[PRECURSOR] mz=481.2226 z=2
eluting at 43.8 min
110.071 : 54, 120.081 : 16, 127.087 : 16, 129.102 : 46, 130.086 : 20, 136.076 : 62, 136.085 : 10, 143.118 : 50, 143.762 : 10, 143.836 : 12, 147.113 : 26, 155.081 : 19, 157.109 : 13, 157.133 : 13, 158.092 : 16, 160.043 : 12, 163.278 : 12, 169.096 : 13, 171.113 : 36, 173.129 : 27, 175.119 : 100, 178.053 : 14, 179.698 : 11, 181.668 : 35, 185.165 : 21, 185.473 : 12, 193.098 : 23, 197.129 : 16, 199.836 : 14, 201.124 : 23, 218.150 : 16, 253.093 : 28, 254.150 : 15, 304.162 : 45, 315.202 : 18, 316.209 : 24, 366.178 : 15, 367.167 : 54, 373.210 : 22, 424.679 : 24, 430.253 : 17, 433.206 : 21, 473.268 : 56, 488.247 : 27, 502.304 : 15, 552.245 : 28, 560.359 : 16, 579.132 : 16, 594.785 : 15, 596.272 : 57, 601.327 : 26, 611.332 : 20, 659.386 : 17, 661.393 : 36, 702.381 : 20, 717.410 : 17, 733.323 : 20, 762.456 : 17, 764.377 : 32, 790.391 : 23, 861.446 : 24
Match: LDHYEER
Estimated probability: 99%
Modified residues: none | Elemental formula: C41H60N12O15 | Calculated mass: 960.4301 Da | Explained intensity: 33% | Backbone bonds with an ion: 6 of 6 | Source protein: DNA-directed RNA polymerase subunit beta' (rpoC, P9WGY7) | Taxon: Mycobacterium tuberculosis | Precursor neutral mass: 960.431 Da
Explained peaks: 175.119 -> y1; 304.162 -> y2; 433.206 -> y3; 596.272 -> y4; 733.323 -> y5; 367.167 -> y5^2+; 424.679 -> y6^2+; 366.178 -> b3; 157.109 -> y1-H2O; 158.092 -> y1-NH3; 201.124 -> a2; 110.071 -> imm. H; 136.076 -> imm. Y

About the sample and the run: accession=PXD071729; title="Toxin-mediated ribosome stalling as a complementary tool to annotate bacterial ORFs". Derived from Mycobacterium tuberculosis H37Rv. The sample was digested using trypsin. Data acquired on Orbitrap Eclipse.